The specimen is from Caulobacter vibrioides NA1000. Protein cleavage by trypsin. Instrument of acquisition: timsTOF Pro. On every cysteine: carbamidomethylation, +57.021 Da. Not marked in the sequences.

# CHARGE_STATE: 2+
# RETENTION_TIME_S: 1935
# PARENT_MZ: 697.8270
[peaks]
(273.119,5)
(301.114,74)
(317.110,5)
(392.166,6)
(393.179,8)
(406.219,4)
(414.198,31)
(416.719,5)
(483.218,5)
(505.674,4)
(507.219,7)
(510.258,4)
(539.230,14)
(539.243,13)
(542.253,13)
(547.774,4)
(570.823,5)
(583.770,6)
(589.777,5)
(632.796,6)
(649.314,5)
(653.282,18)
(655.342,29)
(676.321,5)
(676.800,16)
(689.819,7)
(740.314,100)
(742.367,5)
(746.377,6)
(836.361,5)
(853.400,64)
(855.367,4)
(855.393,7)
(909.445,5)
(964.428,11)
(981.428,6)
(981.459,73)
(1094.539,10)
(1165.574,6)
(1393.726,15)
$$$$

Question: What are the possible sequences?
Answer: NDAIQISNFGCR
Assignment confidence: confident

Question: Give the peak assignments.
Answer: 740.314 is y6, 301.114 is b3, 981.459 is y8, 853.400 is y7, 414.198 is b4, 655.342 is b6, 653.282 is y5, 539.243 is y4, 542.253 is b5, 964.428 is y8-NH3, 1094.539 is y9, 1165.574 is y10, 392.166 is y3, 742.367 is b7, 836.361 is y7-NH3, 273.119 is a3, 547.774 is y9++

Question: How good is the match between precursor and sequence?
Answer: The calculated m/z equals 697.8277; accordingly, the error equals -1.0 ppm.